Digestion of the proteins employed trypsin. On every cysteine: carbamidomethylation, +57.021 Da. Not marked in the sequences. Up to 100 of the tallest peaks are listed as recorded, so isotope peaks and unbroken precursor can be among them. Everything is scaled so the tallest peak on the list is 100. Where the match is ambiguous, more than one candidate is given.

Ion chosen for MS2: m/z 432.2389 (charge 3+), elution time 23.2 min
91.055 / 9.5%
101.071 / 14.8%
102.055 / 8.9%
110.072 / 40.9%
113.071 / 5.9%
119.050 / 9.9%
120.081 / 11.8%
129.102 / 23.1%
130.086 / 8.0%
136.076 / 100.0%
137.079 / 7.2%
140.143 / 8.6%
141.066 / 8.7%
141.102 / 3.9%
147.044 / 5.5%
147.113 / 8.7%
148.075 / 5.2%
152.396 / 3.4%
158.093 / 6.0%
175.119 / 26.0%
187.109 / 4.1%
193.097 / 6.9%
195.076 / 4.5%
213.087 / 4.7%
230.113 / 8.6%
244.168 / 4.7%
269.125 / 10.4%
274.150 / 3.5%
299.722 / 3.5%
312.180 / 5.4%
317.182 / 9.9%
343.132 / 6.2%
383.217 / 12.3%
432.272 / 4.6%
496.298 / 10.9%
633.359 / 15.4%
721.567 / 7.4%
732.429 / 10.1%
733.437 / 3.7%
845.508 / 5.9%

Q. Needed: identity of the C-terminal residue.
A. It is arginine (R).

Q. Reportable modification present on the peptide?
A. No.

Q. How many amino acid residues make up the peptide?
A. 11 residues long.

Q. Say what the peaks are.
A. 175.119 -> y1 +R, 312.180 -> y2 +H, 383.217 -> y3 +A, 496.298 -> y4 +L, 633.359 -> y5 +H, 317.182 -> y5²⁺, 732.429 -> y6 +V, 845.508 -> y7 +L, 158.093 -> y1-NH3, 193.097 -> a2, 230.113 -> int. TQ, 101.071 -> immonium Q, 110.072 -> immonium H, 136.076 -> immonium Y, 137.079 -> immonium Y 13C, 733.437 -> y6 13C

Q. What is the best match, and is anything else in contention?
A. YGTQLVHLAHR
ID confidence: secure

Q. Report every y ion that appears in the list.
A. y1, y2, y3, y4, y5, y6 and y7.

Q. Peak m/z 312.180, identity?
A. Ion: y2. m/z: 312.180. Corresponds to the last 2 residues (HR), charge 1+.